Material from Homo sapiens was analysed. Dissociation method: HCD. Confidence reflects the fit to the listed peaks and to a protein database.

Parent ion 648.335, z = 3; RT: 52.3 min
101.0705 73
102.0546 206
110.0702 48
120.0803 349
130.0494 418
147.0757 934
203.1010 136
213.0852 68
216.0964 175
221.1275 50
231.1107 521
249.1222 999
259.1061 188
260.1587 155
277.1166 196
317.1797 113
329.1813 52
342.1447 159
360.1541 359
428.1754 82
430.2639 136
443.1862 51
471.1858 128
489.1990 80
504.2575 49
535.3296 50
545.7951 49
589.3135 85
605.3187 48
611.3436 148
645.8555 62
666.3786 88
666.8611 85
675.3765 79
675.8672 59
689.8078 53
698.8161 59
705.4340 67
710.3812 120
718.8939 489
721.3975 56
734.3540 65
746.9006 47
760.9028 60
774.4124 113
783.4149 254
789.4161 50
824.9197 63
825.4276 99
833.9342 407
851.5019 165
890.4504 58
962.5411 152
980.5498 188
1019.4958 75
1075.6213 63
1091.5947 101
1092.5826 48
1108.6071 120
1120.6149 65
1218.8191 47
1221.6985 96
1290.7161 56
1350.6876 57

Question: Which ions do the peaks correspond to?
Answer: y1 +Q (147.0757), y2 +L (260.1587), y3 +G (317.1797), y4 +I (430.2639), y8 (851.5019), y9 +E (980.5498), y10 +Q (1108.6071), y11 +L (1221.6985), y11^2 (611.3436), y12^2 +Q (675.3765), y13^2 +S (718.8939), y14^2 +E (783.4149), y15^2 +T (833.9342), y16^3 +F (605.3187), b2 +EF (277.1166), y1-NH3 (130.0494), y9-H2O (962.5411), y10-H2O^2 (545.7951), y12-H2O^2 (666.3786), y12-NH3^2 (666.8611), y13-NH3^2 (710.3812), y14-H2O^2 (774.4124), y15-NH3^2 (825.4276), b2-H2O (259.1061), b3-H2O (360.1541), b4-H2O (489.1990), b12-H2O^2 (698.8161), b16-NH3^2 (890.4504), a1 (102.0546), a2 (249.1222), internal-SQ (216.0964), internal-SQL (329.1813), immonium Q (101.0705), immonium H (110.0702), immonium F (120.0803)

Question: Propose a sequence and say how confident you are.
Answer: EFTESQLQEGKHVIGLQ
Probability: 99%